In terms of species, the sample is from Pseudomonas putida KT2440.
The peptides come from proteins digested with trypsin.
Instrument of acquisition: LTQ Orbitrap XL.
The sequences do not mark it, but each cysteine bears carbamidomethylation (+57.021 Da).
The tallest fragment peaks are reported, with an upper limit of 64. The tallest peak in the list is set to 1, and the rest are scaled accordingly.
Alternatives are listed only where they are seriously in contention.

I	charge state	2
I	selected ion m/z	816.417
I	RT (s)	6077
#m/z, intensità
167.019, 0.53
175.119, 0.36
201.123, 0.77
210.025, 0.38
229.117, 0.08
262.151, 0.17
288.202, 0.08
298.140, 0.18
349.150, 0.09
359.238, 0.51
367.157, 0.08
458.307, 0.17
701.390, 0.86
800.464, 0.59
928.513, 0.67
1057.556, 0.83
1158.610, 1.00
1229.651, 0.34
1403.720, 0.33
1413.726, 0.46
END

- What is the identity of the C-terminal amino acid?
  R = arginine.

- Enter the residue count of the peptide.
  Residue count: 15.

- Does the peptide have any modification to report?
  No modifications to list.

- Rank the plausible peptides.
  1. EVSSATEQVNEVALR, firm, 99%

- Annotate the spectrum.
  175.119 -> y1, 288.202 -> y2, 359.238 -> y3, 458.307 -> y4, 701.390 -> y6, 800.464 -> y7, 928.513 -> y8, 1057.556 -> y9, 1158.610 -> y10, 1229.651 -> y11, 1403.720 -> y13, 229.117 -> b2, 298.140 -> b3-H2O, 201.123 -> a2

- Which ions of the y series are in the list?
  y1, y2, y3, y4, y6, y7, y8, y9, y10, y11 and y13.